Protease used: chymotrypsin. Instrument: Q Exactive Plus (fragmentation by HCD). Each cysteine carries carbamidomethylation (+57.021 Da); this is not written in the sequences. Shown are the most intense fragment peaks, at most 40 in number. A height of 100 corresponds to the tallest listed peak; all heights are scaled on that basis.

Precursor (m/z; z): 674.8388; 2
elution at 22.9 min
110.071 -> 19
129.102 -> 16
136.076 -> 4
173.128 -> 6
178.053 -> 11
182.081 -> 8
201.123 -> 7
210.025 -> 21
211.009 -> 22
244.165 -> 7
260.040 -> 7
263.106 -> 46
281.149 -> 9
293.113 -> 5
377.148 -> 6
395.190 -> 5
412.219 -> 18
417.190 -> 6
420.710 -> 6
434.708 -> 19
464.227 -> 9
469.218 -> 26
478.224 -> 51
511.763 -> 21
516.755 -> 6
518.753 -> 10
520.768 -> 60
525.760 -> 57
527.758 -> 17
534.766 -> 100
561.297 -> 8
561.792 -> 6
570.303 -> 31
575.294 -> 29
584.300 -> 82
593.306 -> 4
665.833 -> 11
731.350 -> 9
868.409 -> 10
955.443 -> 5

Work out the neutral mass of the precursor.
(m/z − 1.00728) × 2 = 1347.663 Da.

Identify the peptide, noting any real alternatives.
RMEKGEHSIVY 0.99

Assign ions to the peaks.
182.08 is y1; 281.15 is y2; 417.19 is b3; 731.35 is b6; 868.41 is b7; 434.71 is b7^2; 955.44 is b8; 478.22 is b8^2; 534.77 is b9^2; 584.30 is b10^2; 469.22 is b8-18^2; 525.76 is b9-18^2; 575.29 is b10-18^2; 665.83 is precursor-18^2; 173.13 is internal SI-28; 201.12 is internal SI; 110.07 is Imm-H; 136.08 is Imm-Y

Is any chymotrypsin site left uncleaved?
It has none.

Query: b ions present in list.
b3, b6, b7, b8, b9 and b10.